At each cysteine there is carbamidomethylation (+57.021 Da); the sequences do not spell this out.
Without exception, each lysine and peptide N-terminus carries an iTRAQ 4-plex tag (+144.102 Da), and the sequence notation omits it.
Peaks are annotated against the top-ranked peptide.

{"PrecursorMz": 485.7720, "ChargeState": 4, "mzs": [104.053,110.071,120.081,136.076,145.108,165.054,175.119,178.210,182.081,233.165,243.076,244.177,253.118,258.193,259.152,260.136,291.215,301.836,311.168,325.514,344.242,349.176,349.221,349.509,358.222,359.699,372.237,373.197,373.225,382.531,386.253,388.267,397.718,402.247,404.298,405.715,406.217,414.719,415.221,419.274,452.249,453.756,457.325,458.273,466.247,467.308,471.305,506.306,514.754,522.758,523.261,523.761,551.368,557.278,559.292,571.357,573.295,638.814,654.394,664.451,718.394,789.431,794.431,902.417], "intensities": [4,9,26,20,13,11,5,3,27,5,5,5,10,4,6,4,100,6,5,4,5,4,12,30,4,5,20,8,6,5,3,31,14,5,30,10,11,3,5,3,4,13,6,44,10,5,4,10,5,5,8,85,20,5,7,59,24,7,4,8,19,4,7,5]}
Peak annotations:
291.215  y1 +K
404.298  y2 +L
551.368  y3 +F
664.451  y4 +L
794.431  b4
397.718  b4++
466.247  b5++ +H
311.168  b5+++
523.761  b6++ +D
349.509  b6+++
573.295  b7++ +V
382.531  b7+++
638.814  b8++ +M
514.754  b6-H2O++
104.053  imm M
110.071  imm H
120.081  imm F
145.108  cleaved tag
Suggested sequence: FDKDHDVMLFLK
ID confidence: confident
PTMs: only the fixed ones | Theoretical neutral mass: 1939.0603 Da | Precursor mass error: -0.7 ppm | Intensity explained: 47% | Backbone bonds with an ion: 8 of 11 | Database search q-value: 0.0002

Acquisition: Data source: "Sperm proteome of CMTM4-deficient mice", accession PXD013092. Sample species: Mus musculus. Recorded for this sample: material: sperm; itraq mix: Cmtm4 knockout and wild type. The protease here was trypsin. The instrument used was Q Exactive.